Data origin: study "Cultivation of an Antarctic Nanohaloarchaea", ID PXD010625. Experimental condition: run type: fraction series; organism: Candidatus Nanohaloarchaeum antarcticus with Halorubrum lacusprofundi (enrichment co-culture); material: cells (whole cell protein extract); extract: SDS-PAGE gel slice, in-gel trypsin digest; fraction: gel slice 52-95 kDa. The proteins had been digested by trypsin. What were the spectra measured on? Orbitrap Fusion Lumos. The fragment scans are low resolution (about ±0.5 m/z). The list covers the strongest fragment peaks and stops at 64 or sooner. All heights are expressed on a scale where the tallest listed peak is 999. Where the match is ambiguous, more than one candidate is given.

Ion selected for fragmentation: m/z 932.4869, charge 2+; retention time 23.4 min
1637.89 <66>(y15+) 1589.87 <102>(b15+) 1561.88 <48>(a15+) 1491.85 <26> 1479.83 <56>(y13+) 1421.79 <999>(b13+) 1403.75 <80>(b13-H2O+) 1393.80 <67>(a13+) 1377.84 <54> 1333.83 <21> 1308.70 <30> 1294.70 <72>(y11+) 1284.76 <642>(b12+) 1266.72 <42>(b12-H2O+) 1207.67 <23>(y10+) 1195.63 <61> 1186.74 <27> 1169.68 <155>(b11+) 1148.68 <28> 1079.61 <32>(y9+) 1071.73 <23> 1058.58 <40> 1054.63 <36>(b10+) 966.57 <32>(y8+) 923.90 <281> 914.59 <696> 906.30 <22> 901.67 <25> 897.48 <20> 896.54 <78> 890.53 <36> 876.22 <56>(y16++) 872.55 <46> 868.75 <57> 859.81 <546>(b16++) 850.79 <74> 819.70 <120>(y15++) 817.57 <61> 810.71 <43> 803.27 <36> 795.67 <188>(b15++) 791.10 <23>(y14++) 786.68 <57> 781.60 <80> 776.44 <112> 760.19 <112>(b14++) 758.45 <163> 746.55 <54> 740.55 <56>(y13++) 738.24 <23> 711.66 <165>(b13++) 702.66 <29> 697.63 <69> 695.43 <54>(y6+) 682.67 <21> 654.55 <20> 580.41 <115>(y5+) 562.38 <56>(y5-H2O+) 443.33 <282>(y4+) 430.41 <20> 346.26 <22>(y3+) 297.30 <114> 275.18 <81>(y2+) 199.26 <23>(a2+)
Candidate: LLGTGQSQLRDDHPAKQ (prob. 0.99)
Modifications: none
Molecular formula: C78H130N26O27
Calculated mass: 1862.9599 Da
Precursor error: -0.3 ppm
Share of listed intensity explained: 63%
Cleavages seen: 15 of 16
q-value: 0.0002
Precursor neutral mass: 1862.959 Da
Stretches of unproven order: G5-Q6